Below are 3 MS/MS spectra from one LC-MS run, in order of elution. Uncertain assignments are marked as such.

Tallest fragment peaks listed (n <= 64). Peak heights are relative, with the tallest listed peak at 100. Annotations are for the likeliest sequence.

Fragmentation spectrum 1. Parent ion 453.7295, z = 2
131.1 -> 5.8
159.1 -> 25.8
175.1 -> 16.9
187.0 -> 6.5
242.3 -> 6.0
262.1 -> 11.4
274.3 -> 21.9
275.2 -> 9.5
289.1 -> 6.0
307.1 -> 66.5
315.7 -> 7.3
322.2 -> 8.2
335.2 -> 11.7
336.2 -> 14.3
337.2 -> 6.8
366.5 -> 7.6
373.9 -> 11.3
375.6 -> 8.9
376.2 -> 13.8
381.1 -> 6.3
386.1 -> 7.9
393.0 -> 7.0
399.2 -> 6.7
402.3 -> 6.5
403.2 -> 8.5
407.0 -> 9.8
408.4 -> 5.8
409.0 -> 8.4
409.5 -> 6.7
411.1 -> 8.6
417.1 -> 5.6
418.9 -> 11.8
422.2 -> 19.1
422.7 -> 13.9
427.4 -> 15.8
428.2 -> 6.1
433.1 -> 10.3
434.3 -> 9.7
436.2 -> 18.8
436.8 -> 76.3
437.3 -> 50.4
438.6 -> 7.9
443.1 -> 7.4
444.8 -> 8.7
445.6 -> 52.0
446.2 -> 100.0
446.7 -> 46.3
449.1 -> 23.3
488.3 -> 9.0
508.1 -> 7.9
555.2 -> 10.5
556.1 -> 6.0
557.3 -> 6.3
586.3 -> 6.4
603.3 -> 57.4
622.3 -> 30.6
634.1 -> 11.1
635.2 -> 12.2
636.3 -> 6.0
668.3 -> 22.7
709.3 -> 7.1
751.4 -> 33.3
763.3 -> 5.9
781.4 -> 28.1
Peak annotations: no assignments
Suggested sequence: unidentified

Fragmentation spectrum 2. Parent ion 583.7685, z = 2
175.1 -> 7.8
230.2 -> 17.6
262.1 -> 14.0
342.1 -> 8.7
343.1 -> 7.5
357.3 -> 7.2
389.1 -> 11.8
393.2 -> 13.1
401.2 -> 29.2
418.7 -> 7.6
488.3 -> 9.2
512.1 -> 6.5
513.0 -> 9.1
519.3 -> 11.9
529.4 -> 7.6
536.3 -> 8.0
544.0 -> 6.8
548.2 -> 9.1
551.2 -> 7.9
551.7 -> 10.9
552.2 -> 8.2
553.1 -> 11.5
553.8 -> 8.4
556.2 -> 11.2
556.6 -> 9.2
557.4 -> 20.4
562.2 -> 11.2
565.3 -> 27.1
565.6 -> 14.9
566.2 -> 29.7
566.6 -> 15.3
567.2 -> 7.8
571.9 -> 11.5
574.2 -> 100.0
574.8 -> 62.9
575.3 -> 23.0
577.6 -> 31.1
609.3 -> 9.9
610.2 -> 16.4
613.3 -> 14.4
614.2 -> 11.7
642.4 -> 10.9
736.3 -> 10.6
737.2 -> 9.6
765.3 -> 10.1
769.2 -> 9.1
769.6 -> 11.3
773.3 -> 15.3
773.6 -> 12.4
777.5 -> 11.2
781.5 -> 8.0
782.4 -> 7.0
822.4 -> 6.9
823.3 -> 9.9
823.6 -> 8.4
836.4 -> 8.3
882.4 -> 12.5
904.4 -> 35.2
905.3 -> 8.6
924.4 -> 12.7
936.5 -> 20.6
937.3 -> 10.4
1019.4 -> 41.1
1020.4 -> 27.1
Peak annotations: no assignments
Suggested sequence: unassigned

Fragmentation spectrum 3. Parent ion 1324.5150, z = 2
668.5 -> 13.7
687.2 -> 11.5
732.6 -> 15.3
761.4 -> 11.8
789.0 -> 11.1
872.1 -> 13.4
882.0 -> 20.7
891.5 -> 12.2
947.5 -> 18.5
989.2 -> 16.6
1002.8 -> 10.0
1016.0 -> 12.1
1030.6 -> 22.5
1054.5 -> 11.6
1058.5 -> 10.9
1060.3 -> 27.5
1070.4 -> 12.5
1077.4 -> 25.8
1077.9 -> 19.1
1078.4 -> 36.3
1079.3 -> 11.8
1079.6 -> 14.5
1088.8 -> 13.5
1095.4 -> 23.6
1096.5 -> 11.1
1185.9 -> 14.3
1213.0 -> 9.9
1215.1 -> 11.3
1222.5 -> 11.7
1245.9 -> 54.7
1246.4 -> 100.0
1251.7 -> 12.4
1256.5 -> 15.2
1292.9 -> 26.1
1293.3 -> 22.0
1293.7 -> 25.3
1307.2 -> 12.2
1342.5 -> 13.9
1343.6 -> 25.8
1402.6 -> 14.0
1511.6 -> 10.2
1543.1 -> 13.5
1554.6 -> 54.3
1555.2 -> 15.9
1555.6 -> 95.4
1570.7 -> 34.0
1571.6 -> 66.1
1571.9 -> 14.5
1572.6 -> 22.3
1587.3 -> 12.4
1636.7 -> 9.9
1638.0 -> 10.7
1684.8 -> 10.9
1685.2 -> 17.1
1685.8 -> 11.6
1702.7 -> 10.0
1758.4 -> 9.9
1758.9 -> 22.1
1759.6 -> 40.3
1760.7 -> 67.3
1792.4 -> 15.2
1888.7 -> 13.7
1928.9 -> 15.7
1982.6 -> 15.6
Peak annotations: y(22)^2 1245.9, b(11) 1078.4, y(13) 1570.7, y(15) 1758.9, b(10) 947.5, b(11) M+1 1079.3, b(8) 761.4, y(14)-NH3 1684.8, b(16) 1636.7
Suggested sequence: ASPMGDMAEGMPDC[+57.0215]EGPTM[+15.9949]YDLEK (prob. 0.75); or ASPMGDMAEGM[+15.9949]PDC[+57.0215]EGPTMYDLEK (prob. 0.15)

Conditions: The biological material was derived from Prymnesium parvum. Experimental condition: strain: 12B1; material: lyophilized cell pellet; extract: tryptic peptides (urea/SDS lysate). The digest was prepared with trypsin. Which instrument and fragmentation? Orbitrap Fusion and CID. MS2 resolution: low (0.5 m/z tolerance).